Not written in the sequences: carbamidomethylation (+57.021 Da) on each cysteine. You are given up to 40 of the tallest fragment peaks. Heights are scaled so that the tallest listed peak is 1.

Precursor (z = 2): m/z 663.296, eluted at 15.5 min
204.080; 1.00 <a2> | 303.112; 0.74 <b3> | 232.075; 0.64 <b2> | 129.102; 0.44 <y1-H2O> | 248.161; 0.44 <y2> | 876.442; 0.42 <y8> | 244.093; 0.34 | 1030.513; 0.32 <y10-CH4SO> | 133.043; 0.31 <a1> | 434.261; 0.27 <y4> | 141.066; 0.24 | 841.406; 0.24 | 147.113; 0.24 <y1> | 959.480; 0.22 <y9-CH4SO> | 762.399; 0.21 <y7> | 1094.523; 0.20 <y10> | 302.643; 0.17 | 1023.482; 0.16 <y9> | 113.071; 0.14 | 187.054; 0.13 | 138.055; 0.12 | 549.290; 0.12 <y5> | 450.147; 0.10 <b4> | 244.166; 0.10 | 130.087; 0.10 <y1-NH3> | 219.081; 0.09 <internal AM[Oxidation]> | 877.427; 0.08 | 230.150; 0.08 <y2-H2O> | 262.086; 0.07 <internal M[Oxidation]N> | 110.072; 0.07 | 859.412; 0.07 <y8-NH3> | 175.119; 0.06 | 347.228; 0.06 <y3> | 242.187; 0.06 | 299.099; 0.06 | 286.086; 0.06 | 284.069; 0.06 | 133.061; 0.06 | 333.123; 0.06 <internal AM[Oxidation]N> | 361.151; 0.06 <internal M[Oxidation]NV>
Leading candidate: CAAM[Oxidation]NVNDSVTK - confident, 99%
Mods: oxidation on M4
Formula: C51H88N16O21S2
Calculated mass: 1324.5751 Da
Backbone bonds with an ion: 9 of 11
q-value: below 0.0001
Protein: Adenosylhomocysteinase (EmuJ_000076900, A0A087VXV3)
Protein positions: 173-184
Species: Echinococcus multilocularis
Precursor neutral mass: 1324.577 Da

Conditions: The analysed material came from Echinococcus multilocularis. Experimental condition: material: metacestode vesicle tissue; method: nanoLC C18, Q Exactive, data-dependent label-free. The enzyme used for digestion was trypsin. Fragmentation mode: HCD.